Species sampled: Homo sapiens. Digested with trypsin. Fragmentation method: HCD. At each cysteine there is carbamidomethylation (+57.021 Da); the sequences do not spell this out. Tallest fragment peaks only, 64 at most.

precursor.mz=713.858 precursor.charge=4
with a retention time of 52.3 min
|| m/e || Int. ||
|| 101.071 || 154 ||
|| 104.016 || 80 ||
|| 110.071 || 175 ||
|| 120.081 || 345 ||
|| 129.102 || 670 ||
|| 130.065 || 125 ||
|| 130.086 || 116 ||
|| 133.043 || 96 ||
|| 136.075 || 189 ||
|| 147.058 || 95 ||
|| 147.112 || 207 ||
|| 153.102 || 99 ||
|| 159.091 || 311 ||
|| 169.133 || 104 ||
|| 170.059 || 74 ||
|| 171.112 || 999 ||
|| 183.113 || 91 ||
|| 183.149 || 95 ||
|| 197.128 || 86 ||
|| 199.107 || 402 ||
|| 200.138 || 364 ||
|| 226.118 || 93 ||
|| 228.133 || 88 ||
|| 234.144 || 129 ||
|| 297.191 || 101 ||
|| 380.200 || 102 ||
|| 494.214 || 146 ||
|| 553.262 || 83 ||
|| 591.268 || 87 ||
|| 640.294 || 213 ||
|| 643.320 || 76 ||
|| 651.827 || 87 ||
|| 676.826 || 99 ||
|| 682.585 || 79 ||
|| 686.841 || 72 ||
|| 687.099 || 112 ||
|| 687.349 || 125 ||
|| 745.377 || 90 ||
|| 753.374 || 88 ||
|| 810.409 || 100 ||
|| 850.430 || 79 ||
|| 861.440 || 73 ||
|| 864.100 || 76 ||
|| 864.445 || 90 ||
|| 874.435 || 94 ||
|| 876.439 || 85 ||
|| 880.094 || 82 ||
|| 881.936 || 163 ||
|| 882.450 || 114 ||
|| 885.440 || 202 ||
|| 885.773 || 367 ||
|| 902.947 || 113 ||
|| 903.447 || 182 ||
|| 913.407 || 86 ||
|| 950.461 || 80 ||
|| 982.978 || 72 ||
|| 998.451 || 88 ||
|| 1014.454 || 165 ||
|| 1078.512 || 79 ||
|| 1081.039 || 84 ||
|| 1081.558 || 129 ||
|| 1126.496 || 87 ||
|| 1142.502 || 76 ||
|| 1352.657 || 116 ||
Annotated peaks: 147.112: y_1+; 234.144: y_2+; 553.262: y_5+; 640.294: y_6+; 753.374: y_7+; 913.407: y_8+; 1014.454: y_9+; 1142.502: y_10+; 1352.657: y_12+; 676.826: y_12++; 881.936: y_16++; 982.978: y_18++; 1081.039: y_20++; 810.409: y_22+++; 885.440: y_24+++; 199.107: b_2+; 129.102: y_1-H2O+; 130.086: y_1-NH3+; 950.461: y_9-CH4SO+; 1078.512: y_10-CH4SO+; 171.112: a_2+; 297.191: int. PAK; 494.214: int. PQMH; 591.268: int. PPQMH; 101.071: immonium Q; 110.071: immonium H; 133.043: immonium C(cam); 885.773: y_24+++ isotope
Interpretation: TPPQMHPVTTPAKNPLQTCLSATM[Oxidation]SK
Chance of being right: 99%
Modifications: oxidation on M24
Monoisotopic mass: 2851.4031 Da
Intensity explained: 56%
From protein: IQ domain-containing protein N (IQCN, Q9H0B3)
Residues: 453-478
Observed mass: 2851.403 Da
Stretches of unproven order: T1-P2, P3-Q4, M5-H6, P7-V8, P11-N14, P15-L16, A22-M24